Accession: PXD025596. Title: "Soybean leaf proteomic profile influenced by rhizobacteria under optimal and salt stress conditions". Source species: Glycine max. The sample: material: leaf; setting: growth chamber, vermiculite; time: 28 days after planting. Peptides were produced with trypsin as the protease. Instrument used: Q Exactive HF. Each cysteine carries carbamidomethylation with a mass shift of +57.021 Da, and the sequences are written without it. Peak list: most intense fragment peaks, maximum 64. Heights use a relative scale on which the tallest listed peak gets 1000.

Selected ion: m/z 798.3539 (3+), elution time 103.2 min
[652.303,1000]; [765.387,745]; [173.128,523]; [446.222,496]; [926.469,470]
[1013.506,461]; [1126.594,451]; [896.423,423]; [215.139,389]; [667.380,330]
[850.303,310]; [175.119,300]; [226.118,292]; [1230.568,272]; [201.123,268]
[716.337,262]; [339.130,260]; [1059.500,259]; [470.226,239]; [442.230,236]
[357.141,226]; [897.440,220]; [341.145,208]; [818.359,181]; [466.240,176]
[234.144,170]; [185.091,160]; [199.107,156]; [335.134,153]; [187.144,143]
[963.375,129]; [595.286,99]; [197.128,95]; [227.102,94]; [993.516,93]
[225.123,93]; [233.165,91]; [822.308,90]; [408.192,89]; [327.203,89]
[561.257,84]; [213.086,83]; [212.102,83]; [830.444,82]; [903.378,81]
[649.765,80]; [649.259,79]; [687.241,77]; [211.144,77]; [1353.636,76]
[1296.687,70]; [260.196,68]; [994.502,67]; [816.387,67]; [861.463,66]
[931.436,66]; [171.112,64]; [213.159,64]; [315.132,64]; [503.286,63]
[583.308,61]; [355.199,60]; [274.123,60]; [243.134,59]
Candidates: {"TVPQDCEGYIGNYMLGEQYR": "90%"}
Modifications: only the fixed ones
Calculated monoisotopic mass: 2392.0464 Da
Error: -2.7 ppm
Intensity explained: 37%
Neutral mass: 2392.040 Da
Order not shown by the fragments: T1-V2, P3-I10, G11-N12, Q18-Y19
Fragment annotation: 652.303 [y5], 765.387 [y6], 173.128 [a2], 896.423 [y7], 175.119 [y1], 1230.568 [y10], 201.123 [b2], 1059.500 [y8], 341.145 [internal-PQD], 466.240 [y3], 335.134 [internal-GNY], 595.286 [y4], 408.192 [internal-YML], 687.241 [internal-PQDCEG]